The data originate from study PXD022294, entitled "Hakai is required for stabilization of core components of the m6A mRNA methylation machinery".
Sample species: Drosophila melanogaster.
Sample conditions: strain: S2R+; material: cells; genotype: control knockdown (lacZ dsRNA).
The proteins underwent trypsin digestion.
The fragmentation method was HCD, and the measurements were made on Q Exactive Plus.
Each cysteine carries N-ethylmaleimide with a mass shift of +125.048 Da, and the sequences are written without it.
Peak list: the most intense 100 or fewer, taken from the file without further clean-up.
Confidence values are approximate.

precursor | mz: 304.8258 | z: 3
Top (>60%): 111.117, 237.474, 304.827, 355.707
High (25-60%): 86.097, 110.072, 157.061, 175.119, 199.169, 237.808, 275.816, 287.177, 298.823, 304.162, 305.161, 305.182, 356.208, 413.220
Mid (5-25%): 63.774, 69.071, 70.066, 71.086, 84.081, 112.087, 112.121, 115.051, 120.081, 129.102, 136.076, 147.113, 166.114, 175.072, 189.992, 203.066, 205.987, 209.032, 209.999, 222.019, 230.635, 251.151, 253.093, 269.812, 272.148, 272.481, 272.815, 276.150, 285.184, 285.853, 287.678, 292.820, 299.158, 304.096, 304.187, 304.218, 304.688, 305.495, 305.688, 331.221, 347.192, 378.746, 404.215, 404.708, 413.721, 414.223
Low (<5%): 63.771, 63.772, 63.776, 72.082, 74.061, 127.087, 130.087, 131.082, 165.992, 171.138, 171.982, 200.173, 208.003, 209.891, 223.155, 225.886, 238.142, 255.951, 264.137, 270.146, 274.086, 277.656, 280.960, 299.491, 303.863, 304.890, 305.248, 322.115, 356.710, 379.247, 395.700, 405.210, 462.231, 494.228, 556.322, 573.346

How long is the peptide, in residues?
It has 7 residues.

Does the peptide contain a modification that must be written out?
No.

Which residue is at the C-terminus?
R = arginine.

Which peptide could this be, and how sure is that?
SDHLERR
Probability correct: 99%

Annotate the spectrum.
mz,ion
175.119,y1 +R
331.221,y2 +R
166.114,y2++
230.635,y3++ +E
573.346,y4 +L
287.177,y4++
355.707,y5++ +H
237.474,y5+++
413.220,y6++ +D
275.816,y6+++
203.066,b2 +SD
556.322,y4-NH3
347.192,y5-NH3++
404.215,y6-H2O++
404.708,y6-NH3++
322.115,b3-H2O
175.072,a2
298.823,parent-H2O+++
304.827,parent+++
223.155,int(HL-CO)
251.151,int(HL)
253.093,int(DH)
86.097,immonium L/I
110.072,immonium H
112.087,immonium R-NH3
237.808,y5+++ isotope
238.142,y5+++ 2nd isotope
276.150,y6+++ isotope
287.678,y4++ isotope
299.158,parent-H2O+++ isotope
299.491,parent-H2O+++ 2nd isotope
305.161,parent+++ isotope
305.495,parent+++ 2nd isotope
356.208,y5++ isotope
356.710,y5++ 2nd isotope
405.210,y6-NH3++ isotope
413.721,y6++ isotope
414.223,y6++ 2nd isotope